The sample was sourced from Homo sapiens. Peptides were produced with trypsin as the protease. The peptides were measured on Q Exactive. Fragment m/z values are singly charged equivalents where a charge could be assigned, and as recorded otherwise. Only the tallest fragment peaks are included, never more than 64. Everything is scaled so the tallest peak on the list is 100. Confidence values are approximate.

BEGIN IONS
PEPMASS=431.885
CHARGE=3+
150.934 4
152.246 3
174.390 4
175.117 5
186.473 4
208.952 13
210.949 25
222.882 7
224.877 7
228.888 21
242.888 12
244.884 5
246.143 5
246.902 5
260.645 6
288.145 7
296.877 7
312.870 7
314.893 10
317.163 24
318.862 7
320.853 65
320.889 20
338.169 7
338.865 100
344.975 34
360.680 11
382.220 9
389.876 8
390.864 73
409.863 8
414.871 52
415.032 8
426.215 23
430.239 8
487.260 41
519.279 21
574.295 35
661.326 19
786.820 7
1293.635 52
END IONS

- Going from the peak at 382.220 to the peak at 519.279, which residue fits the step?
  Taking the difference yields 137.059, in agreement with histidine (H), residue mass 137.059.

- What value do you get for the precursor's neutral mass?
  Subtract 1.00728 from the m/z and multiply the result by 3: 1292.633 Da.

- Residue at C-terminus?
  That is arginine (R).

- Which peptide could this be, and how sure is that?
  RPQHNSSGASPR [99%]

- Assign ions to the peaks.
  y1+ at 175.117, b5++ at 317.163, b6++ at 360.680, b3+ at 382.220, prec-NH3+++ at 426.215, y4+ at 430.239, y5+ at 487.260, b4+ at 519.279, y6+ at 574.295, y7+ at 661.326, prec+ at 1293.635

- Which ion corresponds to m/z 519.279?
  m/z 519.279: b4+, the first 4 residues (RPQH), charge 1+.

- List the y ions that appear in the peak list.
  y1, y4, y5, y6 and y7.

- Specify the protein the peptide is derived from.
  BUD13 homolog (BUD13, Q9BRD0), residues 205 to 216.

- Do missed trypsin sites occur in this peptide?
  There are none.